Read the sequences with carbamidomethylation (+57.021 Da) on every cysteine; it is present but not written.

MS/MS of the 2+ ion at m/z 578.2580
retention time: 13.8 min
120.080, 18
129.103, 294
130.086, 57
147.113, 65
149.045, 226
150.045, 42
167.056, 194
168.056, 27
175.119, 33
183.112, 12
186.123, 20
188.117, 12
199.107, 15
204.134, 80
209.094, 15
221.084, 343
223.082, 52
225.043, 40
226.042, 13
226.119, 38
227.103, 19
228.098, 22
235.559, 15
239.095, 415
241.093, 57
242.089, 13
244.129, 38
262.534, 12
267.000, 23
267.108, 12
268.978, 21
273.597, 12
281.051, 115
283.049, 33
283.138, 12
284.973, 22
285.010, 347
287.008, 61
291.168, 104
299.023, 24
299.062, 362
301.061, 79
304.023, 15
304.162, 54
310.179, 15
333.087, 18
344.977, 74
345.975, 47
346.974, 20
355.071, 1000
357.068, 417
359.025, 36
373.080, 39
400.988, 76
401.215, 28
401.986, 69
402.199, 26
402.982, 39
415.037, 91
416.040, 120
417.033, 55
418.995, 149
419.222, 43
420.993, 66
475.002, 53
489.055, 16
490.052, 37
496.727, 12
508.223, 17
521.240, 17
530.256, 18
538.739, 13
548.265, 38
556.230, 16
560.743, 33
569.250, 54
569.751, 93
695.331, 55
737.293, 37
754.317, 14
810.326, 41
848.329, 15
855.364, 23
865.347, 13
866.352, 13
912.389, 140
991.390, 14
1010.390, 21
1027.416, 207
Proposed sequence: KN[Deamidated]GCFEQSGK [99%]
PTMs: deamidation on N2
Mass error: -1.0 ppm
Cleavages seen: 9 of 9
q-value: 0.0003
Species: Dicentrarchus labrax
Measured neutral mass: 1154.501 Da
Stretches of unproven order: none
Fragment annotation: 120.080 (imm(F)) | 129.103 (y1-H2O) | 130.086 (y1-NH3) | 147.113 (y1) | 186.123 (y2-H2O) | 204.134 (y2) | 226.119 (b2-H2O) | 227.103 (b2-NH3) | 244.129 (b2) | 283.138 (b3-H2O) | 291.168 (y3) | 401.215 (y4-H2O) | 402.199 (y4-NH3) | 419.222 (y4) | 530.256 (y5-H2O) | 548.265 (y5) | 569.250 (parent-H2O^2) | 569.751 (parent-NH3^2) | 695.331 (y6) | 737.293 (b6) | 848.329 (b7-NH3) | 855.364 (y7) | 865.347 (b7) | 866.352 (b7+i) | 912.389 (y8) | 991.390 (b9-H2O) | 1010.390 (y9-NH3) | 1027.416 (y9)

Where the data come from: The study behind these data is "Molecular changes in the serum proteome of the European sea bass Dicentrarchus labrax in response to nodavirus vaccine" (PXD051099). Sampled organism(s): Dicentrarchus labrax. The sample: material: blood serum. Cleavage enzyme: trypsin. Instrument for these spectra: Orbitrap Exploris 480.